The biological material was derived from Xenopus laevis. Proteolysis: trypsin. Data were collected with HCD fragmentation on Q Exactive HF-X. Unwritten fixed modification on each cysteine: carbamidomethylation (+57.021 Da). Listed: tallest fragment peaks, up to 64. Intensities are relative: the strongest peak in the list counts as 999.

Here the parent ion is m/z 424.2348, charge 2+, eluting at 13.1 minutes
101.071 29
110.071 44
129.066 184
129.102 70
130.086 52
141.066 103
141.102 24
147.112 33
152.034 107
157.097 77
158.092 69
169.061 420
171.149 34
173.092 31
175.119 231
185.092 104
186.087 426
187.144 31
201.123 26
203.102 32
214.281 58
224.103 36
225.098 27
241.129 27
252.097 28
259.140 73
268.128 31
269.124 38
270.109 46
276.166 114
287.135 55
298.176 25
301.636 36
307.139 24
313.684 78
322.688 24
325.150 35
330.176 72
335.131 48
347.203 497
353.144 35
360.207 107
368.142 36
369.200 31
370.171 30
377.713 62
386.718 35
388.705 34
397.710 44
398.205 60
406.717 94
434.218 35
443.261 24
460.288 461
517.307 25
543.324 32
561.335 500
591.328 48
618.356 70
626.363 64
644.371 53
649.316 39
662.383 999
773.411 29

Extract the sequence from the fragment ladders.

The precursor appears at m/z 424.2348 with charge 2+; its neutral mass is 846.455 Da.

y fragments, read from the C-terminus, starting with one water and one proton (19.018):
y1 175.119: +156.101 = R
y2 276.166: +101.047 = T
y3 347.203: +71.037 = A
y4 460.288: +113.085 = L/I
y5 561.335: +101.047 = T
y6 662.383: +101.048 = T
From the last y ion to the intact peptide (MH+): 185.08 = a gap that could be A + N, or G + Q

b fragments, read from the N-terminus, starting with one proton (1.007):
b2 186.087: +185.080 = a gap that could be A + N, or G + Q
b3 287.135: +101.048 = T

That gives {185.080}TTLATR; these steps do not settle the rest. L stands for leucine or isoleucine, which have the same mass.

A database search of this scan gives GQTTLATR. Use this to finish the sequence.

GQ accounts for the 185.080 gap (calc. 185.080).
Calculated mass 846.456 Da; observed 846.455 Da.

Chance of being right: 0.99
Annotation:
imm(Q): 101.071
a2: 158.092
b2-NH3: 169.061
internal AT: 173.092
y1: 175.119
internal TT-H2O: 185.092
b2: 186.087
internal TT: 203.102
a3: 259.140
b3-H2O: 269.124
b3-NH3: 270.109
y2: 276.166
b3: 287.135
y6-H2O^2: 322.688
y3-NH3: 330.176
y3: 347.203
b4-H2O: 370.171
y7-H2O^2: 386.718
y4-NH3: 443.261
y4: 460.288
y5-H2O: 543.324
y5: 561.335
y6-H2O: 644.371
y6: 662.383
y7-NH3: 773.411